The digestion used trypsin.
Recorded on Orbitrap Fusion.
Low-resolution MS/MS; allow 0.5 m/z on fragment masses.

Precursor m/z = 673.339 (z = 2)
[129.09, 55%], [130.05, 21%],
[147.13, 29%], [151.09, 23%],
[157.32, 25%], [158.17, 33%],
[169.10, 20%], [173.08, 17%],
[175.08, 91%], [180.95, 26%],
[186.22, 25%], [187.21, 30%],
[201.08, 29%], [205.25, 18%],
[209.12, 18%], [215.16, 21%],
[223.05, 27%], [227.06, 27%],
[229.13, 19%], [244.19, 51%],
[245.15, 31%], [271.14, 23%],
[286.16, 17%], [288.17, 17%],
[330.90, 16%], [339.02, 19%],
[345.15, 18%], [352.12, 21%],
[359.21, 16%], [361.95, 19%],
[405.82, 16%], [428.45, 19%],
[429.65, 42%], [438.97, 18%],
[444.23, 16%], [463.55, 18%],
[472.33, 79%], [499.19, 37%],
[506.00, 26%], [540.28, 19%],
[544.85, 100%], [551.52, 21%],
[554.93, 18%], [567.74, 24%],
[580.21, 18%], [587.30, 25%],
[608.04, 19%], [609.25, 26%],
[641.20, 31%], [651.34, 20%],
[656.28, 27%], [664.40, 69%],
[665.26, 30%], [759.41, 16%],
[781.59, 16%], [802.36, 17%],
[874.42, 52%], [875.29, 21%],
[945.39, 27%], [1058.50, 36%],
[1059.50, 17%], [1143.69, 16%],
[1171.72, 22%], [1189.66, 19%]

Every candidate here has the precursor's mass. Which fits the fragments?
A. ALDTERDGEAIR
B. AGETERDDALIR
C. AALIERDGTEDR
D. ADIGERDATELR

B.

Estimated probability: 0.99
Interpreted peaks:
mz,ion
129.09,b2
175.08,y1
271.14,y2-NH3
288.17,y2
359.21,b4
429.65,y7²⁺
472.33,y4
544.85,y9²⁺
587.30,y5
664.40,precursor-H2O²⁺
759.41,b7
874.42,b8
875.29,b8 13C
945.39,b9
1058.50,b10
1059.50,b10 13C